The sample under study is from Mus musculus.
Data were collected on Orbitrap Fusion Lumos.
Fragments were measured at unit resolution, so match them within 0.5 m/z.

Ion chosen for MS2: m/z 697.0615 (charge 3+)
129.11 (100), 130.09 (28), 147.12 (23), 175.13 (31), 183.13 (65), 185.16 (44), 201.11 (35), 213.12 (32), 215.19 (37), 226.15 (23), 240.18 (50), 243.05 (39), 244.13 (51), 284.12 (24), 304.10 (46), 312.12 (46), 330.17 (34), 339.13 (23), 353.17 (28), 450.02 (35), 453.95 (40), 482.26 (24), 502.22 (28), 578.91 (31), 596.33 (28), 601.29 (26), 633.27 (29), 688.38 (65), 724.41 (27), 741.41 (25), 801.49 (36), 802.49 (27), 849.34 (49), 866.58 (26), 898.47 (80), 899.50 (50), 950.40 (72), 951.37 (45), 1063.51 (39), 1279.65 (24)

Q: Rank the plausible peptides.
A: [-17.0265]-QKIENKPLQEPLSVNQIK
Certainty: very strong

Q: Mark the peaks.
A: 147.12 = y1 | 502.22 = y4 | 601.29 = y5 | 688.38 = y6 | 801.49 = y7 | 898.47 = y8 | 450.02 = y8++ | 240.18 = b2 | 353.17 = b3 | 482.26 = b4 | 724.41 = b6 | 129.11 = y1-H2O | 596.33 = b5 or b10++ | 899.50 = y8 isotope

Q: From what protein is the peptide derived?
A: Zinc finger E-box-binding homeobox 1 (Zeb1, Q64318), residues 310 to 327.

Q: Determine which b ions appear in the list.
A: b2, b3, b4 and b6.

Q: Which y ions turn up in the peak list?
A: y1, y4, y5, y6, y7 and y8.

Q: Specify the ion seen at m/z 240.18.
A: m/z 240.18 = b2; the first 2 residues (QK), charge 1+.